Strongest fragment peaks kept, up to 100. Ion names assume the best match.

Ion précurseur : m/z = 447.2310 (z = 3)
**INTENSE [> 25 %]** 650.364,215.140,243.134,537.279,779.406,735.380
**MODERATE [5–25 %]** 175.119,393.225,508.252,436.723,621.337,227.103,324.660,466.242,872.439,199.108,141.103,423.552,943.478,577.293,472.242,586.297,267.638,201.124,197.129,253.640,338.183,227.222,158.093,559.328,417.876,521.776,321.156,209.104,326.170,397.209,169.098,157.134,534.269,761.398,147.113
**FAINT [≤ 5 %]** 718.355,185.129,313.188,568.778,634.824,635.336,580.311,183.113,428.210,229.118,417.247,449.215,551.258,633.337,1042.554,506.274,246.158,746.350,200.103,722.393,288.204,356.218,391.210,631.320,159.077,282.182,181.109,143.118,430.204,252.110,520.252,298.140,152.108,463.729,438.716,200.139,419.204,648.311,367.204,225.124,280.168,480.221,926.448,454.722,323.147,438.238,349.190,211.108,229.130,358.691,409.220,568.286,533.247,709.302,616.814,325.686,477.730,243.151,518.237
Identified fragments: 175.119 y1 +R | 246.158 y2 +A | 393.225 y3 +F | 508.252 y4 +D | 621.337 y5 +L | 735.380 y6 +N | 872.439 y7 +H | 436.723 y7++ | 943.478 y8 +A | 472.242 y8++ | 1042.554 y9 +V | 521.776 y9++ | 586.297 y10++ +E | 634.824 y11++ +P | 423.552 y11+++ | 169.098 b2 +AP | 298.140 b3 +E | 397.209 b4 +V | 158.093 y1-NH3 | 229.130 y2-NH3 | 718.355 y6-NH3 | 428.210 y7-NH3++ | 926.448 y8-NH3 | 463.729 y8-NH3++ | 577.293 y10-H2O++ | 141.103 a2 | 323.147 int(AHN) | 326.170 int(PEV) | 480.221 int(HNLD) | 534.269 int(PEVAH) | 648.311 int(PEVAHN)
Peptide: APEVAHNLDFAR, 99%
Modifications: none
Chemical formula: C59H90N18O18
Theoretical neutral mass: 1338.6680 Da
Precursor error: +2.3 ppm
Matched intensity: 33%
Protein match: Caprin-1a isoform X1 (caprin1a, A0ACD6B5T4)
Position in protein: 71-82
Organism: Danio rerio
Stretches of unproven order: none

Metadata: In terms of species, the sample is from Danio rerio. The study asks how the germline-specific cap-binding protein eIF4E1b stores and represses maternal mRNAs in zebrafish. Interaction partners were identified by anti-GFP immunoprecipitation with mass spectrometry from oocytes and embryos expressing GFP-tagged eIF4E1b or eIF4E1c, with wild-type lysates as bead controls. TMT proteomics of embryo stages and proteomics of mutant gonads were also performed. Protease: trypsin. Fragmentation type: HCD.